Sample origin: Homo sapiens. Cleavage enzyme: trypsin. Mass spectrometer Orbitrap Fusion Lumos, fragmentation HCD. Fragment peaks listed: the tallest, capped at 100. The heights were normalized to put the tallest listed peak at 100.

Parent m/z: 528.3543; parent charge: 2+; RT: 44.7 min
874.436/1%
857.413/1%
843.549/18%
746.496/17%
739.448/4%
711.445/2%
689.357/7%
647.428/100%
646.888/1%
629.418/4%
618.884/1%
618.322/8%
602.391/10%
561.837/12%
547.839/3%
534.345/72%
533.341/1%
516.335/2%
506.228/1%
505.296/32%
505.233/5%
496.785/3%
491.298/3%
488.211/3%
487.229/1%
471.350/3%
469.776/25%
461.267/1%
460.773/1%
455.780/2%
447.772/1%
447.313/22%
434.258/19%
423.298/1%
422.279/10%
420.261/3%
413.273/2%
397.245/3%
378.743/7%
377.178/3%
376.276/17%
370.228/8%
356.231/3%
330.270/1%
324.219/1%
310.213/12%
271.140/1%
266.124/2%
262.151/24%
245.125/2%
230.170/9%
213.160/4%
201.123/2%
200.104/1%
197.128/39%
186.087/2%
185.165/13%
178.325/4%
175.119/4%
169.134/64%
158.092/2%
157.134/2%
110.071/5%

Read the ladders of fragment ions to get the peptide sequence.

At charge 2+, a precursor m/z of 528.3543 gives a neutral mass of 1054.694 Da.

Reading from the C-terminal end, the y series starts at water plus a proton (19.018):
y1 376.276: +357.258 = K(+229.16)
y2 447.313: +71.037 = A
y3 534.345: +87.032 = S
y4 647.428: +113.083 = L/I
y5 746.496: +99.068 = V
y6 843.549: +97.053 = P
From the last y ion up to MH+: 212.15 = maybe L/I + V; order not shown

Beginning at a proton (1.007), read the b ions from the N-terminus:
b2 213.160: +212.153 = maybe L/I + V; order not shown
b3 310.213: +97.053 = P

Putting the steps together: [212.153]PVLSAK(tmt). This is not a full sequence. Mass does not tell L from I, so L stands for either.

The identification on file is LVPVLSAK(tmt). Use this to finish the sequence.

- LV: calculated 212.152, observed 212.153
Peptide mass: 1054.695 Da (calculated).

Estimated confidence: very strong, 99%
Annotated peaks: internal-VP-28 (169.134), a2 (185.165), internal-VP (197.128), internal-LS (201.123), b2 (213.160), whole tag (230.170), b3 (310.213), y4^2 (324.219), y1 (376.276), internal-PVLS (397.245), y6-18^2 (413.273), y6^2 (422.279), y2 (447.313), y3-18 (516.335), y3 (534.345), y4-18 (629.418), y4 (647.428), y5 (746.496), y6 (843.549)